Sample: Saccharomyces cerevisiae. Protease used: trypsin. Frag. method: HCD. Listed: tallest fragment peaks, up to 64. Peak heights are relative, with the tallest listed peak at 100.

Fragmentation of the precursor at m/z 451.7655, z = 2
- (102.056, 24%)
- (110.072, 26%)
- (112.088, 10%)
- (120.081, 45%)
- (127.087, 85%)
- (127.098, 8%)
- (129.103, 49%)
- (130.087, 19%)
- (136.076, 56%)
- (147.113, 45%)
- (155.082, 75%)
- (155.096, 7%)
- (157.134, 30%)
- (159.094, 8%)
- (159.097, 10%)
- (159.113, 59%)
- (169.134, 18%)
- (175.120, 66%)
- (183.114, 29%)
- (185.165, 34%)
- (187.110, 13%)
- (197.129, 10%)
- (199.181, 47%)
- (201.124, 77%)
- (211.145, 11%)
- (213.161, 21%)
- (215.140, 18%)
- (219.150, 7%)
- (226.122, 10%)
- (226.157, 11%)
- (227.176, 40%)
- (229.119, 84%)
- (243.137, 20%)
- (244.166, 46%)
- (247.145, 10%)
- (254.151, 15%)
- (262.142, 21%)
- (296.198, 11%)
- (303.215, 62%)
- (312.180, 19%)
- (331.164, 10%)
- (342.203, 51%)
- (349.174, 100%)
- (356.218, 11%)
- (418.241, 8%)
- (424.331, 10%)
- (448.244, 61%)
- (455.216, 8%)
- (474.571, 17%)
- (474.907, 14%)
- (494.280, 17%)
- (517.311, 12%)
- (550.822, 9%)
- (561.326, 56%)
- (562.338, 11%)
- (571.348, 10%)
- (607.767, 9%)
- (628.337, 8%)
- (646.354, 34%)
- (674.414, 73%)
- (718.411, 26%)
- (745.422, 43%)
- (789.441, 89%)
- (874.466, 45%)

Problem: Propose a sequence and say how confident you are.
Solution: IDLLVSDK, very strong

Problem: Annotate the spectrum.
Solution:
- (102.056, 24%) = ?
- (110.072, 26%) = ?
- (112.088, 10%) = ?
- (120.081, 45%) = ?
- (127.087, 85%) = ?
- (127.098, 8%) = ?
- (129.103, 49%) = y(1)-H2O
- (130.087, 19%) = y(1)-NH3
- (136.076, 56%) = ?
- (147.113, 45%) = y(1)
- (155.082, 75%) = ?
- (155.096, 7%) = ?
- (157.134, 30%) = ?
- (159.094, 8%) = ?
- (159.097, 10%) = ?
- (159.113, 59%) = ?
- (169.134, 18%) = ?
- (175.120, 66%) = ?
- (183.114, 29%) = ?
- (185.165, 34%) = ?
- (187.110, 13%) = ?
- (197.129, 10%) = ?
- (199.181, 47%) = ?
- (201.124, 77%) = a(2)
- (211.145, 11%) = ?
- (213.161, 21%) = ?
- (215.140, 18%) = ?
- (219.150, 7%) = ?
- (226.122, 10%) = ?
- (226.157, 11%) = ?
- (227.176, 40%) = ?
- (229.119, 84%) = b(2)
- (243.137, 20%) = ?
- (244.166, 46%) = ?
- (247.145, 10%) = ?
- (254.151, 15%) = ?
- (262.142, 21%) = y(2)
- (296.198, 11%) = ?
- (303.215, 62%) = ?
- (312.180, 19%) = ?
- (331.164, 10%) = y(3)-H2O
- (342.203, 51%) = b(3)
- (349.174, 100%) = y(3)
- (356.218, 11%) = ?
- (418.241, 8%) = ?
- (424.331, 10%) = ?
- (448.244, 61%) = y(4)
- (455.216, 8%) = ?
- (474.571, 17%) = ?
- (474.907, 14%) = ?
- (494.280, 17%) = ?
- (517.311, 12%) = ?
- (550.822, 9%) = ?
- (561.326, 56%) = y(5)
- (562.338, 11%) = ?
- (571.348, 10%) = ?
- (607.767, 9%) = ?
- (628.337, 8%) = ?
- (646.354, 34%) = ?
- (674.414, 73%) = y(6)
- (718.411, 26%) = ?
- (745.422, 43%) = ?
- (789.441, 89%) = y(7)
- (874.466, 45%) = ?